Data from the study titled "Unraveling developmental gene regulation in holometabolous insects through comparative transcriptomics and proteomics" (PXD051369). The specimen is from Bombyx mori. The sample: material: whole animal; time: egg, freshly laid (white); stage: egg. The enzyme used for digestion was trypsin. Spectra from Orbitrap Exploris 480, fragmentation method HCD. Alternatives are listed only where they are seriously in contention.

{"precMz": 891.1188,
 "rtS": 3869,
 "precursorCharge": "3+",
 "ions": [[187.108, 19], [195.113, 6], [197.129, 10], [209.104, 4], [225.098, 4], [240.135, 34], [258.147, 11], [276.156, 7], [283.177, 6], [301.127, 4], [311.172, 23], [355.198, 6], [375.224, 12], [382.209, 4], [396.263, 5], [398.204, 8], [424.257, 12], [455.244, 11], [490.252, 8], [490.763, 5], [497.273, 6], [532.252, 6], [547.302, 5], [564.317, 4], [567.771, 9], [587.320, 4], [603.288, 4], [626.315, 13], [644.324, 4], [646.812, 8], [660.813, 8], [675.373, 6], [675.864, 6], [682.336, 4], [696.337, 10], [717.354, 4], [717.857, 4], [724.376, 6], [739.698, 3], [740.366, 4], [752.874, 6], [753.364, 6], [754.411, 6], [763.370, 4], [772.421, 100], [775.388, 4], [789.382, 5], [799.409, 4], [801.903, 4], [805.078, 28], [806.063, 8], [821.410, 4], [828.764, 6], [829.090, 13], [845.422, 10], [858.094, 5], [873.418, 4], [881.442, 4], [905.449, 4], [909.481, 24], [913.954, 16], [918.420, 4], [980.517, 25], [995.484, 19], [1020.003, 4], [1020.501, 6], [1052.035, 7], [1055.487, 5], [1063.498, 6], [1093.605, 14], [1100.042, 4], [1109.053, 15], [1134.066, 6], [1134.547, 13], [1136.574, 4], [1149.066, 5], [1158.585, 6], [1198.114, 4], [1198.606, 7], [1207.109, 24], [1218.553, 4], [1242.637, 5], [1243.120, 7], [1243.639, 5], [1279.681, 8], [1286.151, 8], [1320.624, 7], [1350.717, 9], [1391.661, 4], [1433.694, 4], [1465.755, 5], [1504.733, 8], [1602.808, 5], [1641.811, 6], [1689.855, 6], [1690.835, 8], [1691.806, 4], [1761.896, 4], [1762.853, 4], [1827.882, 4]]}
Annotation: [(187.108, "b2"), (240.135, "b3-H2O"), (258.147, "b3"), (276.156, "y2"), (311.172, "internal-PVN"), (355.198, "b4"), (375.224, "y3"), (382.209, "internal-APVN"), (424.257, "internal-PVNL"), (490.252, "y4"), (587.320, "internal-PVNLY"), (660.813, "b12^2"), (696.337, "b13^2"), (724.376, "internal-PVNLYH"), (789.382, "b14^2"), (858.094, "y22^3"), (881.442, "b16^2"), (905.449, "y15-H2O^2"), (1149.066, "b20^2"), (1198.606, "b21^2"), (1243.120, "y21^2"), (1320.624, "b12"), (1391.661, "b13"), (1690.835, "b15"), (1761.896, "b16"), (1827.882, "y15")]
Match: VSAPVNLYHSHDAWLAHPK[Carboxymethyl]DVEK (medium, 70%); or something unlisted (very low, 30%)
Measured neutral mass: 2670.335 Da